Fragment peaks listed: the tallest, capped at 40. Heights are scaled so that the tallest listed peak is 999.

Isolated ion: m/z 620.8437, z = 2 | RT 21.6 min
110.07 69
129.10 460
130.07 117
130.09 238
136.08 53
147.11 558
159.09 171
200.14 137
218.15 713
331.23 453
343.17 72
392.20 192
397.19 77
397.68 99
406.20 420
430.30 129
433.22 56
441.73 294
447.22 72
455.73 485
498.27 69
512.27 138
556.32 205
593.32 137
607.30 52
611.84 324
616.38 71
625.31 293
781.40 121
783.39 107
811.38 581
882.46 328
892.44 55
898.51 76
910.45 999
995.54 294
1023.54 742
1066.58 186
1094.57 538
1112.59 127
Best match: EGRGPQWVLAK (prob. 99%)
Formula: C56H89N17O15
Bond coverage: 7 of 10
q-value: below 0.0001
Species: Akkermansia muciniphila
Order not fixed by the main ion series: G2-R3, G4-Q6
Fragment matches:
110.07 69 unassigned
129.10 460 y1-H2O
130.07 117 unassigned
130.09 238 y1-NH3
136.08 53 unassigned
147.11 558 y1
159.09 171 immonium W
200.14 137 y2-H2O
218.15 713 y2
331.23 453 y3
343.17 72 b3
392.20 192 unassigned
397.19 77 b7-H2O^2
397.68 99 b7-NH3^2
406.20 420 b7^2
430.30 129 y4
433.22 56 unassigned
441.73 294 unassigned
447.22 72 b8-NH3^2
455.73 485 b8^2
498.27 69 unassigned
512.27 138 b9^2
556.32 205 y10^2
593.32 137 unassigned
607.30 52 b6-H2O
611.84 324 prec-H2O^2
616.38 71 y5
625.31 293 b6
781.40 121 unassigned
783.39 107 a7
811.38 581 b7
882.46 328 a8
892.44 55 b8-H2O
898.51 76 y8
910.45 999 b8
995.54 294 a9
1023.54 742 b9
1066.58 186 a10
1094.57 538 b10
1112.59 127 unassigned

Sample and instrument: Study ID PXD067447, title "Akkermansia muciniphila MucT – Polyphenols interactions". The analysed material came from Akkermansia muciniphila ATCC BAA-835. Experimental condition: strain: MucT (ATCC BAA-835); material: cells; medium: basal medium; treatment: vehicle control; time: 21 h. Digested with trypsin. Note that the data were acquired on Orbitrap Exploris 480 with HCD fragmentation.